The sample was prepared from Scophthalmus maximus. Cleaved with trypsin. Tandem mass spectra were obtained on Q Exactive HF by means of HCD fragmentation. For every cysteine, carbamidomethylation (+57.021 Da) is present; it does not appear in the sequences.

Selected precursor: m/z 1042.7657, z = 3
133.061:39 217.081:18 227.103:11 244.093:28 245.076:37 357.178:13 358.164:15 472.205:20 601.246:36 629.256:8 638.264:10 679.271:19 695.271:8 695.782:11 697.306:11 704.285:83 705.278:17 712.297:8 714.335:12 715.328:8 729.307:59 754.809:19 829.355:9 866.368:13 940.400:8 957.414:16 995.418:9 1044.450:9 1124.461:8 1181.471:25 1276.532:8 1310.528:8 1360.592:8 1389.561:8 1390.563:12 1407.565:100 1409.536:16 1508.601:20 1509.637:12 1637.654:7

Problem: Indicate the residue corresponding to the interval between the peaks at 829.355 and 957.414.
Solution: It works out to 128.059, which fits glutamine (Q) (residue mass 128.059).

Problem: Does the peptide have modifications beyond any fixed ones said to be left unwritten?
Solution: Nope.

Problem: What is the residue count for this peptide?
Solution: The peptide is 28 residues long.

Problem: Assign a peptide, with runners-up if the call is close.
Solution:
* DELNELDQSTNTEETPEGEEHPPADSEN - very strong

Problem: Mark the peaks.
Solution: [(1407.565, "y(13)"), (704.285, "y(13)^2+"), (729.307, "y(7)"), (133.061, "y(1)"), (245.076, "b(2)"), (601.246, "b(5)"), (244.093, "y(2)-H2O"), (1181.471, "y(11)"), (1508.601, "y(14)"), (472.205, "b(4)"), (679.271, "internal PEGEEH"), (754.809, "y(14)^2+"), (217.081, "a(2)"), (957.414, "b(8)"), (358.164, "b(3)"), (357.178, "internal ELN"), (866.368, "y(8)"), (714.335, "b(6)"), (695.782, "y(13)-NH3^2+"), (227.103, "internal PE"), (697.306, "b(6)-NH3"), (1044.450, "b(9)"), (995.418, "y(9)"), (829.355, "b(7)"), (1389.561, "b(25)^2+"), (940.400, "b(8)-NH3"), (1124.461, "y(10)"), (1310.528, "y(12)"), (1360.592, "b(12)"), (1637.654, "y(15)")]

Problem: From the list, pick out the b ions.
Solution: b2, b3, b4, b5, b6, b7, b8, b9, b12 and b25.

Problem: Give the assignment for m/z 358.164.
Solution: You are looking at b(3) at m/z 358.164, which corresponds to the first 3 residues (DEL), charge 1+.

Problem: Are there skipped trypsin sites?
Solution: None were missed.

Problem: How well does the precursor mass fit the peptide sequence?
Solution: The calculated m/z is 1042.7641, so the error is +1.5 ppm.